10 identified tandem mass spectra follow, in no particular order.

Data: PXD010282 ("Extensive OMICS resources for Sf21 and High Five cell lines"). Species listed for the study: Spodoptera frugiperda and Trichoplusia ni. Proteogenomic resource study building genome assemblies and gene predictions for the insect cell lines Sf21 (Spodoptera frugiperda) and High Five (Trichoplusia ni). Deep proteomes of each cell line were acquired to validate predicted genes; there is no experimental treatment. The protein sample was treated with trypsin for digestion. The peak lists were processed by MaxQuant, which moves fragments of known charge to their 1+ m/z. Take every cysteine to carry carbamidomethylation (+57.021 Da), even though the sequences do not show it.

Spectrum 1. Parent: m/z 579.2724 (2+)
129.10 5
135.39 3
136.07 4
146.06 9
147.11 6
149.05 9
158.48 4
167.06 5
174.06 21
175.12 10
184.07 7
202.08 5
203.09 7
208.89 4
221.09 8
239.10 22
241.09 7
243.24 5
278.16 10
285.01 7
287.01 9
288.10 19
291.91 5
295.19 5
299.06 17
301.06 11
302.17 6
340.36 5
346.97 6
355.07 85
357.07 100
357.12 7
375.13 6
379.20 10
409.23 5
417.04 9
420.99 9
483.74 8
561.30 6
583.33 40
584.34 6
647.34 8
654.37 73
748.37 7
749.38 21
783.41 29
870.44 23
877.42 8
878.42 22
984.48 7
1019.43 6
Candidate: [Acetyl]-MGGTDRHDVK
Probability: 90%
Formula: C46H76N16O17S; Mass error: +0.6 ppm; Share of listed intensity explained: 24%; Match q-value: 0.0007
Ions assigned:
m/z 129.10: y1-H2O+
m/z 146.06: a1+
m/z 147.11: y1+
m/z 174.06: b1+
m/z 203.09: a2+
m/z 288.10: b3+
m/z 483.74: y9-H2O++
m/z 654.37: y5+
m/z 870.44: y7+
m/z 984.48: y9+

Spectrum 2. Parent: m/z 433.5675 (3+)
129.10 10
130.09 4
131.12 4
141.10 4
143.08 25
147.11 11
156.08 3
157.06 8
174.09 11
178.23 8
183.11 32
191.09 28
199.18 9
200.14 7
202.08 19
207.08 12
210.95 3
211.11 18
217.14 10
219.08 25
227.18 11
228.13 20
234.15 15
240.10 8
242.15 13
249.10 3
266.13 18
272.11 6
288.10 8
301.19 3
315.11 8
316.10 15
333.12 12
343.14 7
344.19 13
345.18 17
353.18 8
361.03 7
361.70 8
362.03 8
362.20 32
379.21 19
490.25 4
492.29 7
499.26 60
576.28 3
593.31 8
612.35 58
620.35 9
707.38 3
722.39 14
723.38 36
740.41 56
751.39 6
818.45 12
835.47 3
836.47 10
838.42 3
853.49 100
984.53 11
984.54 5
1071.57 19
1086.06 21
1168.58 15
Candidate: LNSMLQLHQSK
Probability: 99%
Formula: C55H95N17O17S; Mass error: -0.4 ppm; Share of listed intensity explained: 72%; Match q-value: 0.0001; Species: Trichoplusia ni
Ions assigned:
m/z 129.10: y1-H2O+
m/z 130.09: y1-NH3+
m/z 147.11: y1+
m/z 174.09: int(NS-CO)
m/z 191.09: int(SM-CO)
m/z 200.14: a2+
m/z 202.08: int(NS)
m/z 211.11: b2-NH3+
m/z 219.08: int(SM)
m/z 228.13: b2+
m/z 234.15: y2+
m/z 242.15: int(LQ)
m/z 266.13: int(HQ)
m/z 315.11: int(NSM-H2O)
m/z 333.12: int(NSM)
m/z 344.19: y3-H2O+
m/z 345.18: y3-NH3+
m/z 361.70: y6-H2O++
m/z 362.20: y3+
m/z 379.21: int(QLH)
m/z 492.29: int(LQLH)
m/z 499.26: y4+
m/z 593.31: y10++
m/z 612.35: y5+
m/z 722.39: y6-H2O+
m/z 723.38: y6-NH3+
m/z 740.41: y6+
m/z 835.47: y7-H2O+
m/z 836.47: y7-NH3+
m/z 853.49: y7+
m/z 984.53: y8+
m/z 1071.57: y9+
m/z 1168.58: y10-NH3+

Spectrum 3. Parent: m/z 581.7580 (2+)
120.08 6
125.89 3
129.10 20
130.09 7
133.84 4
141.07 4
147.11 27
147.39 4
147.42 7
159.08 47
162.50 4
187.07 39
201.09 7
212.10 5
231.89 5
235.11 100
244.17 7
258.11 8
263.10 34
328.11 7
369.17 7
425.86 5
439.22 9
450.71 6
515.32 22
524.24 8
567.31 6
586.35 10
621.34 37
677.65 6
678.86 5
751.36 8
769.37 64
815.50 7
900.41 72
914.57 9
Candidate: DFMSDKYEK
Probability: 99%
Formula: C51H75N11O18S; Mass error: +0.2 ppm; Share of listed intensity explained: 58%; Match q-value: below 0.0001
Ions assigned:
m/z 120.08: imm. F
m/z 129.10: y1-H2O+
m/z 130.09: y1-NH3+
m/z 147.11: y1+
m/z 235.11: a2+
m/z 263.10: b2+
m/z 439.22: y3+
m/z 450.71: y7++
m/z 524.24: y8++
m/z 567.31: y4+
m/z 751.36: y6-H2O+
m/z 769.37: y6+
m/z 900.41: y7+

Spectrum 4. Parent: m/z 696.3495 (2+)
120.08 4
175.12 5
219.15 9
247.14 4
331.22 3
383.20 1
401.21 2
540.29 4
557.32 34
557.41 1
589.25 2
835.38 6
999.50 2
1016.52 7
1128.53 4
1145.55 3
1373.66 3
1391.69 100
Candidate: FVEGSSLDPERR
Probability: 90%
Formula: C59H94N18O21; Mass error: +0.3 ppm; Share of listed intensity explained: 97%; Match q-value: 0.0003
Ions assigned:
m/z 120.08: imm. F
m/z 175.12: y1+
m/z 219.15: a2+
m/z 247.14: b2+
m/z 331.22: y2+
m/z 383.20: int(PER)
m/z 540.29: y4-NH3+
m/z 557.32: y4+
m/z 589.25: b6-H2O+
m/z 835.38: b8+
m/z 999.50: y9-NH3+
m/z 1016.52: y9+
m/z 1128.53: y10-NH3+
m/z 1145.55: y10+
m/z 1391.69: precursor+

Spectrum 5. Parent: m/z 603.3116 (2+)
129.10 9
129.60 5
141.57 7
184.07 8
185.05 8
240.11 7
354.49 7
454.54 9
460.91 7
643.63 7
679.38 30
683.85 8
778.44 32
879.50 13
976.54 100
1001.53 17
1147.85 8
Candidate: NDPTVGSYKPK
Probability: 90%
Formula: C53H84N14O18; Mass error: -0.1 ppm; Share of listed intensity explained: 66%; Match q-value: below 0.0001; Species: Trichoplusia ni
Ions assigned:
m/z 129.10: y1-H2O+
m/z 679.38: y6+
m/z 778.44: y7+
m/z 879.50: y8+
m/z 976.54: y9+

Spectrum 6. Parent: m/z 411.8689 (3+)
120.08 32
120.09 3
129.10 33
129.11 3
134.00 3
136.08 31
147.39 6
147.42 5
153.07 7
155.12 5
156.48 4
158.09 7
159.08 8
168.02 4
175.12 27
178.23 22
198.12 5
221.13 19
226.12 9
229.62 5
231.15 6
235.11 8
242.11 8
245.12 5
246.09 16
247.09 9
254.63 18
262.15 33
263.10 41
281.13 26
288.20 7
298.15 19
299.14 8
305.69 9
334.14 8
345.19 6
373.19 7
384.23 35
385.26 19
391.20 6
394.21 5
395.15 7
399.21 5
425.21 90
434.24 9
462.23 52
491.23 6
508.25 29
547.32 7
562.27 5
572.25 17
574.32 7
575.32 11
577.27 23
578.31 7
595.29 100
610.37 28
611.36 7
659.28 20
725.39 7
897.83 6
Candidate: KFDAISM[Oxidation]YSR
Probability: 99%
Formula: C54H84N14O17S; Mass error: -0.9 ppm; Share of listed intensity explained: 50%; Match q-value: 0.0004; Species: Trichoplusia ni
Ions assigned:
m/z 120.08: imm. F
m/z 136.08: imm. Y
m/z 158.09: y1-NH3+
m/z 175.12: y1+
m/z 245.12: y2-NH3+
m/z 262.15: y2+
m/z 334.14: int(FDA)
m/z 373.19: b3-H2O+
m/z 391.20: b3+
m/z 425.21: y3+
m/z 434.24: a4+
m/z 462.23: b4+
m/z 508.25: y4-CH4SO+
m/z 547.32: a5+
m/z 572.25: y4+
m/z 575.32: b5+
m/z 595.29: y5-CH4SO+
m/z 659.28: y5+

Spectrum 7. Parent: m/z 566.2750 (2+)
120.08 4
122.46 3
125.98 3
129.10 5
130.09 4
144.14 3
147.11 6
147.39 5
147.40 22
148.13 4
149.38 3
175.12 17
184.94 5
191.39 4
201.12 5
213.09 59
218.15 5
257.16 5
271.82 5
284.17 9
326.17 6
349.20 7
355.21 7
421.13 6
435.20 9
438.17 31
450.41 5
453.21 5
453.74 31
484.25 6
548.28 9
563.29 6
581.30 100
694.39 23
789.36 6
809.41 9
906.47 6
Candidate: [Gln->pyro-Glu]-QNPDLPEAHK
Probability: 99%
Formula: C49H74N14O17; Mass error: -0.2 ppm; Share of listed intensity explained: 72%; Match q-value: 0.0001
Ions assigned:
m/z 129.10: y1-H2O+
m/z 130.09: y1-NH3+
m/z 147.11: y1+
m/z 213.09: int(PD)
m/z 284.17: y2+
m/z 326.17: int(PDL)
m/z 355.21: y3+
m/z 421.13: b4-NH3+
m/z 435.20: int(PEAH)
m/z 438.17: b4+
m/z 453.74: y8++
m/z 484.25: y4+
m/z 563.29: y5-H2O+
m/z 581.30: y5+
m/z 694.39: y6+
m/z 809.41: y7+
m/z 906.47: y8+

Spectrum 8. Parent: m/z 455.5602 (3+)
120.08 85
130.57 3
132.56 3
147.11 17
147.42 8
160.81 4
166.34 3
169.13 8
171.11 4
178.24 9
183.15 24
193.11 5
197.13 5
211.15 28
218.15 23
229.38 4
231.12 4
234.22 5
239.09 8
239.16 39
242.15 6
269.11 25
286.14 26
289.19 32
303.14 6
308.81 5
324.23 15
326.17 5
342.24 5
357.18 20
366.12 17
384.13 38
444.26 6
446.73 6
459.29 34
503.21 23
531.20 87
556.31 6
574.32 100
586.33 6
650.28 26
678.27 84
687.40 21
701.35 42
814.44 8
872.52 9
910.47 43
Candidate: HMDFFIDGLAAK
Probability: 99%
Formula: C63H93N15O17S; Mass error: -0.5 ppm; Share of listed intensity explained: 68%; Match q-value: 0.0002; Species: Trichoplusia ni
Ions assigned:
m/z 120.08: imm. F
m/z 147.11: y1+
m/z 218.15: y2+
m/z 242.15: int(GLA)
m/z 269.11: b2+
m/z 286.14: int(IDG)
m/z 289.19: y3+
m/z 357.18: int(DGLA)
m/z 366.12: b3-H2O+
m/z 384.13: b3+
m/z 459.29: y5+
m/z 503.21: a4+
m/z 531.20: b4+
m/z 556.31: y6-H2O+
m/z 574.32: y6+
m/z 650.28: a5+
m/z 678.27: b5+
m/z 687.40: y7+

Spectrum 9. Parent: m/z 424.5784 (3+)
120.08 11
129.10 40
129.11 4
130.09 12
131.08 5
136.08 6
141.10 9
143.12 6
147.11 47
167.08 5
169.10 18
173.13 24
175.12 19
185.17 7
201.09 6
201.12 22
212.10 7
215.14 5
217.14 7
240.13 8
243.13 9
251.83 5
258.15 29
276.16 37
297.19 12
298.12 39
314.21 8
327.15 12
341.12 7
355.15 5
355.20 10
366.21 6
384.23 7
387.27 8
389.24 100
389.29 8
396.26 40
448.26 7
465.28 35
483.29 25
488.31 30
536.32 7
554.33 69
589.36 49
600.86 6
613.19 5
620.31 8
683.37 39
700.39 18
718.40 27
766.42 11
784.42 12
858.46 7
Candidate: KPAVSAETVLEK
Probability: 99%
Formula: C56H98N14O19; Mass error: +0.1 ppm; Share of listed intensity explained: 78%; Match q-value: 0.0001; Species: Trichoplusia ni
Ions assigned:
m/z 129.10: y1-H2O+
m/z 130.09: y1-NH3+
m/z 141.10: int(PA-CO)
m/z 147.11: y1+
m/z 169.10: int(PA)
m/z 173.13: int(TV-CO)
m/z 201.09: int(AE)
m/z 201.12: int(TV)
m/z 215.14: int(LE-CO)
m/z 243.13: int(LE)
m/z 258.15: y2-H2O+
m/z 276.16: y2+
m/z 297.19: b3+
m/z 314.21: int(TVL)
m/z 355.20: int(PAVS)
m/z 389.24: y3+
m/z 396.26: b4+
m/z 465.28: b5-H2O+
m/z 483.29: b5+
m/z 488.31: y4+
m/z 536.32: b6-H2O+
m/z 554.33: b6+
m/z 589.36: y5+
m/z 683.37: b7+
m/z 700.39: y6-H2O+
m/z 718.40: y6+
m/z 766.42: b8-H2O+
m/z 784.42: b8+
m/z 858.46: y8-H2O+

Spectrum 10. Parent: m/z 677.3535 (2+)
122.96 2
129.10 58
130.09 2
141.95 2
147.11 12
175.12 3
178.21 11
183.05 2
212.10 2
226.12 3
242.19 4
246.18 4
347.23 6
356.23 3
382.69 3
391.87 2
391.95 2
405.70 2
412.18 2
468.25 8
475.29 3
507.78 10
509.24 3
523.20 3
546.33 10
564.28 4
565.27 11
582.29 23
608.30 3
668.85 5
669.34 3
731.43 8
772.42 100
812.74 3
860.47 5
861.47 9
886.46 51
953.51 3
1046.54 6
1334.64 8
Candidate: [Gln->pyro-Glu]-QDIKNPEAGATVK
Probability: 99%
Formula: C58H96N16O21; Mass error: -0.8 ppm; Share of listed intensity explained: 79%; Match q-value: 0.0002
Ions assigned:
m/z 129.10: y1-H2O+
m/z 130.09: y1-NH3+
m/z 147.11: y1+
m/z 212.10: int(NP)
m/z 242.19: int(IK)
m/z 246.18: y2+
m/z 347.23: y3+
m/z 356.23: int(IKN)
m/z 412.18: int(NPEA)
m/z 468.25: b4+
m/z 475.29: y5+
m/z 507.78: y10++
m/z 546.33: y6+
m/z 564.28: b5-H2O+
m/z 565.27: b5-NH3+
m/z 582.29: b5+
m/z 668.85: precursor-NH3++
m/z 772.42: y8+
m/z 886.46: y9+